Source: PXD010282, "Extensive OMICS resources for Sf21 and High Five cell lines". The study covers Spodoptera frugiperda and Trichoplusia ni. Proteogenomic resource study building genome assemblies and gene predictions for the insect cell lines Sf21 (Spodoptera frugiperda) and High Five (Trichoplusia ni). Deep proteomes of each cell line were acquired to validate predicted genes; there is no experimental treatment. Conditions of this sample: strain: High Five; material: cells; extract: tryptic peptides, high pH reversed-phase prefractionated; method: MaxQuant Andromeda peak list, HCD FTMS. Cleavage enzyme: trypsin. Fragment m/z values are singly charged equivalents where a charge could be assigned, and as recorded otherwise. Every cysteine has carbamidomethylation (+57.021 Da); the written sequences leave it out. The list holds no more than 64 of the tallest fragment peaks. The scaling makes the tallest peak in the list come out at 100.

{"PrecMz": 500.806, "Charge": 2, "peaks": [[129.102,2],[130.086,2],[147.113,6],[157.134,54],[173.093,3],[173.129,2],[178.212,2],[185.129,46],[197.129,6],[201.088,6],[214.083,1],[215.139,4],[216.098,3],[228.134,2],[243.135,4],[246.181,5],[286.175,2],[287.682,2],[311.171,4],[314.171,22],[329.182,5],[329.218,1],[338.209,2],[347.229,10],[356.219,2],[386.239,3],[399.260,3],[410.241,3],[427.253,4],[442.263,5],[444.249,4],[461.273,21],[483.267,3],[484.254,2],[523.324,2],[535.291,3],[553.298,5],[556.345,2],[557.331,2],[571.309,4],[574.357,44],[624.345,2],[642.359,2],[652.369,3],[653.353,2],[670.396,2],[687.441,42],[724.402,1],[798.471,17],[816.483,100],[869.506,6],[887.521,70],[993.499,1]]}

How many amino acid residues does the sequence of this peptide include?
9 amino acid residues.

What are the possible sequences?
1. LAEILNTVK (99%)

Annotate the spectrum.
129.102 = y1-H2O, 130.086 = y1-NH3, 147.113 = y1, 157.134 = a2, 173.093 = int AE-CO, 185.129 = b2, 201.088 = int AE, 215.139 = int EI-CO, 216.098 = int NT, 228.134 = int LN, 243.135 = int EI, 246.181 = y2, 286.175 = a3, 287.682 = y5^2, 311.171 = int LNT-H2O, 314.171 = b3, 329.182 = int LNT, 329.218 = y3-H2O, 338.209 = int EIL-H2O, 347.229 = y3, 356.219 = int EIL, 399.260 = a4, 427.253 = b4, 442.263 = int ILNT, 444.249 = y4-NH3, 461.273 = y4, 556.345 = y5-H2O, 557.331 = y5-NH3, 574.357 = y5, 687.441 = y6, 798.471 = y7-H2O, 816.483 = y7, 869.506 = y8-H2O, 887.521 = y8

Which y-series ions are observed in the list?
y1, y2, y3, y4, y5, y6, y7 and y8.

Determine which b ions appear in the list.
b2, b3 and b4.